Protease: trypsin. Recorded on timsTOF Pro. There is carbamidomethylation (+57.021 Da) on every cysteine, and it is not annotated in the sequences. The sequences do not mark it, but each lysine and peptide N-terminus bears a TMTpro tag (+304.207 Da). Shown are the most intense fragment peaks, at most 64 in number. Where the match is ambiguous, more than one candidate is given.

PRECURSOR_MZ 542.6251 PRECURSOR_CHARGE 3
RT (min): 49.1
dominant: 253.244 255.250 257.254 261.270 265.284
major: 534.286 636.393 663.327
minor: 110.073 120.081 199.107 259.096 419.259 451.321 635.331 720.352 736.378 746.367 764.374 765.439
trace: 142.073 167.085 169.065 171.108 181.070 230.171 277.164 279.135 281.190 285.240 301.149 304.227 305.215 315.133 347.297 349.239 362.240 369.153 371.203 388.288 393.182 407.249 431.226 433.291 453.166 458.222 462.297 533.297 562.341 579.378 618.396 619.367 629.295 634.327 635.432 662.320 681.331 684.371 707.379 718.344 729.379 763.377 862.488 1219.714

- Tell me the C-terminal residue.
  Lysine [K].

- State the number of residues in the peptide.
  Residues: 10.

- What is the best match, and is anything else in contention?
  GGDETPEGQK, probability 99%

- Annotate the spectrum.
  305.215	whole tag
362.240	b1
419.259	b2
451.321	y1
534.286	b3
562.341	y2-NH3
579.378	y2
619.367	y3-NH3
635.331	a4
636.393	y3
663.327	b4
736.378	a5
746.367	b5-H2O
764.374	b5
765.439	y4
862.488	y5